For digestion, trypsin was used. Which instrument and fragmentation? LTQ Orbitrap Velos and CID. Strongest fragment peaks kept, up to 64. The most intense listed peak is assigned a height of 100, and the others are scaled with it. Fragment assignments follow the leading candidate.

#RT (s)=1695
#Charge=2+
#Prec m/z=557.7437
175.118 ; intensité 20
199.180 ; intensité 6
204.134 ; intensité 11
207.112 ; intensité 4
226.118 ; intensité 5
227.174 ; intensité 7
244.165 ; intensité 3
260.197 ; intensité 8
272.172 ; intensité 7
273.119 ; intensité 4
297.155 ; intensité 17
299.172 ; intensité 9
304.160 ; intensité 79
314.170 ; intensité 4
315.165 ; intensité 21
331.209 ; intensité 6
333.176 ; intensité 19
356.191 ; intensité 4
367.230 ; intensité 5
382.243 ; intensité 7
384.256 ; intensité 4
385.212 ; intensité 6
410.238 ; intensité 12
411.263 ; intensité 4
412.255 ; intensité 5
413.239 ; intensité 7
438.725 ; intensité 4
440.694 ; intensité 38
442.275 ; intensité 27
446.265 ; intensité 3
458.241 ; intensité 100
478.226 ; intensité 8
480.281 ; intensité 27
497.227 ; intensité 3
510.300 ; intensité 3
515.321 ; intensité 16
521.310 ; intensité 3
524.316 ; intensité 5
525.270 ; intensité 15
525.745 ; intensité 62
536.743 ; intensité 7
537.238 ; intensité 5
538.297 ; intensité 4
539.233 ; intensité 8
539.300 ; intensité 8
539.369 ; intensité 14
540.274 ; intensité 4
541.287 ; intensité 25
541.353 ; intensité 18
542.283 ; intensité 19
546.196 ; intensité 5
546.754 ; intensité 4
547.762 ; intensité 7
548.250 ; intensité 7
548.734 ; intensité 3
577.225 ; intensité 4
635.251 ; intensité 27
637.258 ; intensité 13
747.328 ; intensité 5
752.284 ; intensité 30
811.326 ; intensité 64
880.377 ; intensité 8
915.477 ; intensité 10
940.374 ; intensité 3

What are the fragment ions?
y1 = 175.118 | a2 = 207.112 | y2 = 304.160 | KDA internal = 315.165 | y7++ = 440.694 | b4 = 478.226 | precursor-CH4SO++ = 525.745 | precursor-H2O++ = 548.734 | y5 = 637.258 | b7-CH4SO = 747.328 | y6 = 752.284 | b7 = 811.326 | y7 = 880.377 | b8 = 940.374

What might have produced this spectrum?
SFKDAM(+15.99)DER (near certain, 99%)